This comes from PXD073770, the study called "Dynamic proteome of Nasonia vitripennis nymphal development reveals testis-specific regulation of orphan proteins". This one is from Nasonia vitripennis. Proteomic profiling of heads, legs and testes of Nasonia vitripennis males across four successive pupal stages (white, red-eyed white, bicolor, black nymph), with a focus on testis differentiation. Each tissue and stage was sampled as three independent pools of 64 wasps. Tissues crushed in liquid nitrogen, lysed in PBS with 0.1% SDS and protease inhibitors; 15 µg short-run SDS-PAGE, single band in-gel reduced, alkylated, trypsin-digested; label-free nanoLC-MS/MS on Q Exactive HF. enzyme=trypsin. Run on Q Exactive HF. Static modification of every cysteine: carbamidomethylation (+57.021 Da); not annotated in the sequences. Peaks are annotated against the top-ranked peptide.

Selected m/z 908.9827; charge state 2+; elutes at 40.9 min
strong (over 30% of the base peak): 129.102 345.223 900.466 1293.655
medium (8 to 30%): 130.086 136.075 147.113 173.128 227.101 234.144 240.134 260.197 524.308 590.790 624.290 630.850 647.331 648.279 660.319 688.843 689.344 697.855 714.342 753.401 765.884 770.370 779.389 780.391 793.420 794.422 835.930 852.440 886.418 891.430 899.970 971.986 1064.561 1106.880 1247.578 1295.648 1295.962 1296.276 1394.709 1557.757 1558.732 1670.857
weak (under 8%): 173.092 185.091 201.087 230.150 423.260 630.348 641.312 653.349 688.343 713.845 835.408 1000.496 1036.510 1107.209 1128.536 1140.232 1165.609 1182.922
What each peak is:
ion	m/z
y_1 +K	147.113
y_2 +L	260.197
y_3 +Y	423.260
y_4 +T	524.308
y_5 +E	653.349
y_9	1064.561
y_15(2+)	852.440
b_7	753.401
b_12	1293.655
b_12(2+)	647.331
b_13 +T	1394.709
b_13(2+)	697.855
b_14 +Y	1557.757
b_14(2+)	779.389
b_15 +L	1670.857
b_15(2+)	835.930
y_1-H2O	129.102
y_1-NH3	130.086
b_13-H2O(2+)	688.843
b_13-NH3(2+)	689.344
precursor-H2O(2+)	899.970
precursor-NH3(2+)	900.466
int PS	185.091
imm(Y)	136.075
Proposed sequence: LPSQGNRPQSVETYLK 90%
Monoisotopic mass: 1815.9479 Da
Share of listed intensity explained: 52%
Backbone bonds with an ion: 7 of 15
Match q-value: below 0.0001
From protein: NADP-dependent oxidoreductase domain-containing protein (A0A7M7G3Z9)
Stretches of unproven order: P2-R7, P8-V11